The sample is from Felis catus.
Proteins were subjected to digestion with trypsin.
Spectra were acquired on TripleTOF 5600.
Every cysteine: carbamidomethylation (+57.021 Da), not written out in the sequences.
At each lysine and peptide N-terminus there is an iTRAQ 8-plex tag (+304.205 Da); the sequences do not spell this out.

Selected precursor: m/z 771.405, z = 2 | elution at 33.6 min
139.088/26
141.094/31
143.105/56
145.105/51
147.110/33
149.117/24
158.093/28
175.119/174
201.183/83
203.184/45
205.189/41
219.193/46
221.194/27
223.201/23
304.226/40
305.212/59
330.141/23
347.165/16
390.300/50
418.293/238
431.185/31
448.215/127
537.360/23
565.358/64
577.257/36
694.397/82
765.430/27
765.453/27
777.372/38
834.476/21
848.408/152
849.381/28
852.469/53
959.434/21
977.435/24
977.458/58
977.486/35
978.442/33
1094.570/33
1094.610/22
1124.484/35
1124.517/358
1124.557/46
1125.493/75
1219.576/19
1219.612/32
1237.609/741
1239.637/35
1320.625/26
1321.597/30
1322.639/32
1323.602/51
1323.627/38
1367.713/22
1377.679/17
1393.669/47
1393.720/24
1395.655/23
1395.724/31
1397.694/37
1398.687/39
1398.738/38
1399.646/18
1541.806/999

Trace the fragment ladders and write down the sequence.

The precursor sits at m/z 771.405 with charge 2+, so the neutral mass is 1540.795 Da.

The y series is read from the C-terminus and starts from water plus a proton (19.018):
y1 175.119: +156.101 = R
y3 347.165: +172.046 = tentatively D + G, order unknown
y4 448.215: +101.050 = T
y5 577.257: +129.042 = E
y7 777.372: +200.115 = tentatively L/I + S, or T + V, order unknown
y8 848.408: +71.036 = A
y9 977.458: +129.050 = E
y10 1124.517: +147.059 = F
Spacing between the final y ion and MH+: 417.29 = L/I with the terminal +304.21

b ladder (N-terminus first), start = proton (1.007):
b1 418.293: +417.286 = L/I with the terminal +304.21
b2 565.358: +147.065 = F
b3 694.397: +129.039 = E
b4 765.453: +71.056 = A
b5 852.469: +87.016 = S
b7 1094.610: +242.141 = tentatively E + L/I, order unknown
b? 1367.713: +273.103 = tentatively C(+57.02) + L/I, or S + W, order unknown
Mass difference, last b ion to MH+ minus H2O: 156.08 = R

The complement of y 577.257 lies 113.08 from b 852.469: L/I

Reading, N- to C-terminus: LFEASLET<gap 172.046>R (unresolved stretches are given as masses). L stands for leucine or isoleucine, which have the same mass.

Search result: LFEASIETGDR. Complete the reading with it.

GD weighs 172.048, for the gap of 172.046.
The peptide's calculated mass is 1540.804 Da.

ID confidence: 0.99
Peak assignments: 1541.81 is precursor, 1124.52 is y10, 418.29 is b1, 175.12 is y1, 848.41 is y8, 448.22 is y4, 694.40 is b3, 565.36 is b2, 305.21 is intact tag, 977.46 is y9, 852.47 is b5, 390.30 is a1, 777.37 is y7, 577.26 is y5, 431.19 is y4-NH3, 158.09 is y1-NH3, 765.45 is b4, 330.14 is y3-NH3, 537.36 is a2, 1367.71 is b10, 1094.61 is b7, 959.43 is y9-H2O, 834.48 is b5-H2O, 347.17 is y3